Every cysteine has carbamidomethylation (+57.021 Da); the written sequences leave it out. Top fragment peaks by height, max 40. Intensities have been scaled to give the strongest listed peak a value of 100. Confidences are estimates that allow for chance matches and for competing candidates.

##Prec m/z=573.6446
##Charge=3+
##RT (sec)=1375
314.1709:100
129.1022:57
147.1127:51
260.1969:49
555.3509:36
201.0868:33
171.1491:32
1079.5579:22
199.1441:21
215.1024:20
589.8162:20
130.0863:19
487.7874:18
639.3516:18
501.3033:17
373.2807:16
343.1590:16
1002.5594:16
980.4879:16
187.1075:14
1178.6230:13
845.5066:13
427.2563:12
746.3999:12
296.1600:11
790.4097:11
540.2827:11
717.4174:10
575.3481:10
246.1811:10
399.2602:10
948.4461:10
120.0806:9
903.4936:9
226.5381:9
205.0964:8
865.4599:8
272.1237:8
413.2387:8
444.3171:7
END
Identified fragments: 129.10 = y1-H2O | 130.09 = y1-NH3 | 147.11 = y1 | 272.12 = internal GVD | 314.17 = internal VDV | 343.16 = b4 | 413.24 = internal VDVV | 540.28 = y10++ | 589.82 = y11++ | 639.35 = y12++ | 746.40 = y14++ | 865.46 = y8 | 980.49 = y9 | 1079.56 = y10 | 1178.62 = y11
Hits:
1. AGVDVVVVDTAHGHSKK (0.99)
Molecular formula: C74H123N23O24
Calculated monoisotopic mass: 1717.9111 Da
Error: +0.5 ppm
Intensity explained: 48%
Bonds covered: 8 of 16
From protein: Inosine-5'-monophosphate dehydrogenase (guaB, H9UAF1)
Residues: 258-274
Species: Fervidobacterium pennivorans

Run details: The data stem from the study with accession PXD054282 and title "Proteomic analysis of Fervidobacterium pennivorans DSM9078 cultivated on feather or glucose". Species sampled: Fervidobacterium pennivorans DSM 9078. The protease here was trypsin. The mass spectrometer was Orbitrap Exploris 480.